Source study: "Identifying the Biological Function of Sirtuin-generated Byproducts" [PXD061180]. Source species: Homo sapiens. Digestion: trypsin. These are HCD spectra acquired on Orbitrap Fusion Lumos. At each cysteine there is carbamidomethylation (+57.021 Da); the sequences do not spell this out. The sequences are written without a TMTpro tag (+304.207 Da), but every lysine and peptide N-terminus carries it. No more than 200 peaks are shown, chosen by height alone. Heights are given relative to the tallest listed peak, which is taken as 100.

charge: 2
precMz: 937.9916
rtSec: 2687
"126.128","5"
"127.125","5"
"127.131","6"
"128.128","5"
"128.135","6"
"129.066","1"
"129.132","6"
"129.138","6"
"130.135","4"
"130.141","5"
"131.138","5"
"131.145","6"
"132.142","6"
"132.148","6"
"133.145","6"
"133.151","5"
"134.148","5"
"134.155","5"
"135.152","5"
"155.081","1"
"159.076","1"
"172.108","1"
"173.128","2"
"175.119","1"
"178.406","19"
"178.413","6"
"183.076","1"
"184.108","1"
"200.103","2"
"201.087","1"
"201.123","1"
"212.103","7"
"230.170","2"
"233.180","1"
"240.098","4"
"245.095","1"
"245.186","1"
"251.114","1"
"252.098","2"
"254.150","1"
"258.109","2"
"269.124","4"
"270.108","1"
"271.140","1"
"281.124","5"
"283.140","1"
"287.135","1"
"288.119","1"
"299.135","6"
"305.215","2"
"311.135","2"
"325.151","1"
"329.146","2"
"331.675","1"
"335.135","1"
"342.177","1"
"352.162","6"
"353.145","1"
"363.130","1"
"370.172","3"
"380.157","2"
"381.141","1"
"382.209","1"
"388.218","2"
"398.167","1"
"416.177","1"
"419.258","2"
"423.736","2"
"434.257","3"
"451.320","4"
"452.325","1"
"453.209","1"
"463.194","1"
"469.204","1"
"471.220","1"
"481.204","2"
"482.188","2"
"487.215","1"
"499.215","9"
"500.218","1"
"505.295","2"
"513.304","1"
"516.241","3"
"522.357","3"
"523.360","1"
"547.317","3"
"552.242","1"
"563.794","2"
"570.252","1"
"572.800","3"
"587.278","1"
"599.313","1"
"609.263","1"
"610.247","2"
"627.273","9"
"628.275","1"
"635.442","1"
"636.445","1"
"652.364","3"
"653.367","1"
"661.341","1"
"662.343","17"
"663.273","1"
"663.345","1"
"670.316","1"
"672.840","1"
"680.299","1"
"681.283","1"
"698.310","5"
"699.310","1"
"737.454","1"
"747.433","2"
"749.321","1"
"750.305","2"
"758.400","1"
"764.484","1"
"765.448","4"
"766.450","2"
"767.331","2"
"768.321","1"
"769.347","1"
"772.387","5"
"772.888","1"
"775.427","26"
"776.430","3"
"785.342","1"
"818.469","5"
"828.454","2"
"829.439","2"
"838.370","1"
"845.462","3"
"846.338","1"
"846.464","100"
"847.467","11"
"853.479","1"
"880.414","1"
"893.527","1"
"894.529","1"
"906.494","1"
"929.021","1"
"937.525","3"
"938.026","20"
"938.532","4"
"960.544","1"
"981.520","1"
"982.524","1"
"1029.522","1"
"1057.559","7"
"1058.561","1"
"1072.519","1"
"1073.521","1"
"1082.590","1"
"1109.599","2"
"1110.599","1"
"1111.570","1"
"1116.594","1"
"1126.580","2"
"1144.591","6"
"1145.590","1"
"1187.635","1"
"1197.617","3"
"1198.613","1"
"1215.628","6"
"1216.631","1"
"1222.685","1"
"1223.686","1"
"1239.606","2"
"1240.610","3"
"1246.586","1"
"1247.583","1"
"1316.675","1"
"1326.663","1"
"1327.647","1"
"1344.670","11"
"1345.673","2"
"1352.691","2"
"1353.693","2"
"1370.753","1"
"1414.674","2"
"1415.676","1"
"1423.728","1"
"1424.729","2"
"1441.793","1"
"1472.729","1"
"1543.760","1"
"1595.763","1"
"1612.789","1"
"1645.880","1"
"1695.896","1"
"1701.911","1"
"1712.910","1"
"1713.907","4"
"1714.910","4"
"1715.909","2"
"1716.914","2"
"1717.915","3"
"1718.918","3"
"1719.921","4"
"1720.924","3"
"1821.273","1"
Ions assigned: y2 +IL at 245.186; y10 at 1029.522; b1 +N at 419.258; b2 +Q at 547.317; b3 +D at 662.343; b4 +L at 775.427; b5 +A at 846.464; b7 +PN at 1057.559; b8 +S at 1144.591; b9 +A at 1215.628; b10 +E at 1344.670; b11 +Q at 1472.729; b12 +A at 1543.760; y5-H2O at 513.304; b4-NH3 at 758.400; b5-H2O at 828.454; b5-NH3 at 829.439; b8-H2O at 1126.580; b9-H2O at 1197.617; b10-H2O at 1326.663; b10-NH3 at 1327.647; b13-H2O at 1612.789; a4 at 747.433; a5 at 818.469; a8 at 1116.594; a9 at 1187.635; a10 at 1316.675; SA internal at 159.076; QA-CO internal at 172.108; SI-CO internal at 173.128; AE-H2O internal at 183.076; PN-CO internal at 184.108; QA internal at 200.103; AE internal at 201.087; SI internal at 201.123; PN internal at 212.103; EQ-H2O internal at 240.098; EQ internal at 258.109; QAS-H2O internal at 269.124; SAE-H2O internal at 270.108; PNS-H2O internal at 281.124; APN internal at 283.140; QAS internal at 287.135; SAE internal at 288.119; PNS internal at 299.135; AEQ-H2O internal at 311.135; AEQ internal at 329.146; APNS internal at 370.172; SAEQ internal at 416.177; PNSAE internal at 499.215; PNSAEQ internal at 627.273; intact tag at 305.215; tag reporter at 126.128; tag reporter at 127.125; tag reporter at 127.131; tag reporter at 128.128; tag reporter at 128.135; tag reporter at 129.132; tag reporter at 129.138; tag reporter at 130.135; tag reporter at 130.141; tag reporter at 131.138; tag reporter at 131.145; tag reporter at 132.142; tag reporter at 132.148; tag reporter at 133.145; tag reporter at 133.151; tag reporter at 134.148; tag reporter at 134.155; tag reporter at 135.152; PNSAE internal iso1 at 500.218; PNSAEQ internal iso1 at 628.275; b3 iso1 at 663.345; b4 iso1 at 776.430; b5 iso1 at 847.467; b7 iso1 at 1058.561; b8 iso1 at 1145.590; b9-H2O iso1 at 1198.613; b9 iso1 at 1216.631; b10 iso1 at 1345.673
Proposed sequence: NQDLAPNSAEQASIL (0.99)
PTMs: only the fixed ones
Molecular formula: C73[13C]7H132N20[15N]2O29
Mass error: -1.0 ppm
Intensity explained: 64%
Cleavages seen: 12 of 14
Protein: Interleukin enhancer-binding factor 2 (ILF2, Q12905)
Taxon: Homo sapiens
Order not shown by the fragments: P6-N7